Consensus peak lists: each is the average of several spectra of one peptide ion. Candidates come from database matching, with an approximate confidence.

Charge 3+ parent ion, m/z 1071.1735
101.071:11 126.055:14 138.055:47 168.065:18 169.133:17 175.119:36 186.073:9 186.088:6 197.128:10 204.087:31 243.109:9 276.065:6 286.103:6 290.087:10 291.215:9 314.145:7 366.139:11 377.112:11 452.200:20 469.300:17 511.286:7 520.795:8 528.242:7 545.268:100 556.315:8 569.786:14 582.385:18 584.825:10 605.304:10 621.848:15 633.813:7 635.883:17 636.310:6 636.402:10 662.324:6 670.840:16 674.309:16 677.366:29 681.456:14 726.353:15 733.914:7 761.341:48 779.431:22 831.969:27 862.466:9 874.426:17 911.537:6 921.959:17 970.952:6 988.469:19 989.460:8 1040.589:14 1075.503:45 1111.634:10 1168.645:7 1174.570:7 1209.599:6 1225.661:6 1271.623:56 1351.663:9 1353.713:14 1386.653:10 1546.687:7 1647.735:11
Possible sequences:
1. [iTRAQ4plex]-RVS[Phospho]LVTEEAGGQITC[Carbamidomethyl]DPVSNLSEPSADR, high
Modifications: an iTRAQ 4-plex tag on the N-terminus, phosphorylation on S3 and carbamidomethylation on C15; Share of listed intensity explained: 74%; Cleavages seen: 18 of 27; Taxon: Mus musculus; Order not shown by the fragments: R1-V5, T6-E8, P24-D27
Identified fragments:
mz,ion
545.268,y5
1271.623,y12
761.341,y7
1075.503,y10
175.119,y1
677.366,b12-H3PO4(2+)
779.431,b5
988.469,y9
582.385,b4-H3PO4
874.426,y8
169.133,int(PV-CO)
921.959,b16-H3PO4(2+)
469.300,b3-H3PO4
674.309,y6
726.353,b12(2+)
681.456,b5-H3PO4
1040.589,b8-H3PO4
569.786,b8(2+)
1353.713,b12-H3PO4
101.071,imm. Q
377.112,int(TC[Carbamidomethyl]D)
1647.735,y15
197.128,int(PV)
1386.653,y13
584.825,b10-H3PO4(2+)
605.304,b9(2+)
1111.634,b9-H3PO4
862.466,b6-H2O
243.109,int(GGQ)
520.795,b8-H3PO4(2+)
556.315,b9-H3PO4(2+)
989.460,y9 iso1
1174.570,y11
528.242,y5-NH3
511.286,int(PVSNL)
633.813,b10(2+)
314.145,int(AGGQ)
1168.645,b10-H3PO4
1546.687,y14
733.914,b13-H3PO4(2+)
662.324,b11(2+)
276.065,int(C[Carbamidomethyl]D)
911.537,b7-H3PO4
636.310,y12(2+)
186.088,int(GQ)
1225.661,b11-H3PO4
970.952,b16(2+)
1209.599,b9

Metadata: The origin of the sample is Mus musculus. Fragmentation type: HCD.